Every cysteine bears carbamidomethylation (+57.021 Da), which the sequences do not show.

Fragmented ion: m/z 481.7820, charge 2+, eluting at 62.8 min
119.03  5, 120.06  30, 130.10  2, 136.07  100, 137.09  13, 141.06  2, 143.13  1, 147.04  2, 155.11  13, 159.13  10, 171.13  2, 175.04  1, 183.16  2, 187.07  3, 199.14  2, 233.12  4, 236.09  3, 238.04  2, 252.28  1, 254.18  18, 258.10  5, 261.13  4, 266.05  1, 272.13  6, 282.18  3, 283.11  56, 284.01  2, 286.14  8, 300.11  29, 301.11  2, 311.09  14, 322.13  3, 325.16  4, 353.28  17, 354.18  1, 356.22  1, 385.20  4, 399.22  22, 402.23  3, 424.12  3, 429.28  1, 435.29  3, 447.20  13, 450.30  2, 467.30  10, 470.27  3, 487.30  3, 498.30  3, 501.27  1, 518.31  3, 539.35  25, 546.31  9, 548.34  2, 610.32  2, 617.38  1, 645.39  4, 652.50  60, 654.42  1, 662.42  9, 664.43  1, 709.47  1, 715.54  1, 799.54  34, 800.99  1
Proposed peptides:
1. YFLWVVK[+8.0142] [99%]
Calculated mass: 961.5517 Da
Mass error: -2.3 ppm
Matched intensity: 47%
Bond coverage: 6 of 6
Source protein: Growth factor receptor-bound protein 2 (GRB2, P62993)
Residues: 118-124
Precursor neutral mass: 961.549 Da
Order not fixed by the main ion series: none
Fragment assignments: y(1) = 155.11 | y(2) = 254.18 | y(3) = 353.28 | y(4) = 539.35 | y(5) = 652.50 | y(6) = 799.54 | b(2) = 311.09 | b(3) = 424.12 | b(4) = 610.32 | a(2) = 283.11 | F immonium = 120.06 | W immonium = 159.13 | y(3) isotope = 354.18

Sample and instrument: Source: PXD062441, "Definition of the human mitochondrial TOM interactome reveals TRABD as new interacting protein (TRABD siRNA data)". Sample source (organism): Homo sapiens. Experimental condition: strain: HEK293 Flp-In T-REx; material: whole cell lysate; medium: SILAC DMEM high glucose with 10% dialyzed FBS; time: 72 h after siRNA transfection; silac mix: TRABD siRNA versus non-targeting siRNA. Digestion enzyme: trypsin. Peptides were fragmented with HCD and the spectra were recorded on Orbitrap Ascend. Fragment tolerance: 0.5 m/z.